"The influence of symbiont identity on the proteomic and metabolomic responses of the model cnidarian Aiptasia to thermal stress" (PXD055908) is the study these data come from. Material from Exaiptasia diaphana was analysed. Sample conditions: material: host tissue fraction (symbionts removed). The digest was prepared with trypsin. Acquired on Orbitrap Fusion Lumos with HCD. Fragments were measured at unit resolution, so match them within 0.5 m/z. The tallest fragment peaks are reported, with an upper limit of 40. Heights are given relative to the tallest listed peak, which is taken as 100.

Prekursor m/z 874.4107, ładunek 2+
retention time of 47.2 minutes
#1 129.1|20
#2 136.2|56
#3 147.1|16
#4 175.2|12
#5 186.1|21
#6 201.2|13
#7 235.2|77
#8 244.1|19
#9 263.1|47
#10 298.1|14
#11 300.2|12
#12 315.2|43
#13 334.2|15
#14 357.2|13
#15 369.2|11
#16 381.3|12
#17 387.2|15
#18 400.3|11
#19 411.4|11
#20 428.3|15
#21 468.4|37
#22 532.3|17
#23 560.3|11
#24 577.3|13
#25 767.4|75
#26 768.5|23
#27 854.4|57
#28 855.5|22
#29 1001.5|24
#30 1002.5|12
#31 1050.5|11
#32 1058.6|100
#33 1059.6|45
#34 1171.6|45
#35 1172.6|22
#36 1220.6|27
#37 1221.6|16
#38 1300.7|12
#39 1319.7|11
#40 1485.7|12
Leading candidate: YVANELGFSPSDSYAK (confident, 99%)
Share of listed intensity explained: 68%
Protein match: Glutathione S-transferase (A0A913YUY3)
Location: 74-89
Organism: Exaiptasia diaphana
Peak assignments:
#1 129.1|20 (y1-H2O+)
#2 136.2|56 (?)
#3 147.1|16 (y1+)
#4 175.2|12 (?)
#5 186.1|21 (?)
#6 201.2|13 (y2-NH3+)
#7 235.2|77 (a2+)
#8 244.1|19 (?)
#9 263.1|47 (b2+)
#10 298.1|14 (?)
#11 300.2|12 (?)
#12 315.2|43 (?)
#13 334.2|15 (b3+)
#14 357.2|13 (?)
#15 369.2|11 (?)
#16 381.3|12 (y3+)
#17 387.2|15 (?)
#18 400.3|11 (?)
#19 411.4|11 (?)
#20 428.3|15 (?)
#21 468.4|37 (y4+)
#22 532.3|17 (?)
#23 560.3|11 (b5-NH3+)
#24 577.3|13 (b5+)
#25 767.4|75 (y7+)
#26 768.5|23 (y7+ M+1)
#27 854.4|57 (y8+)
#28 855.5|22 (y8+ M+1)
#29 1001.5|24 (y9+)
#30 1002.5|12 (y9+ M+1)
#31 1050.5|11 (?)
#32 1058.6|100 (y10+)
#33 1059.6|45 (y10+ M+1)
#34 1171.6|45 (y11+)
#35 1172.6|22 (y11+ M+1)
#36 1220.6|27 (?)
#37 1221.6|16 (?)
#38 1300.7|12 (y12+)
#39 1319.7|11 (?)
#40 1485.7|12 (y14+)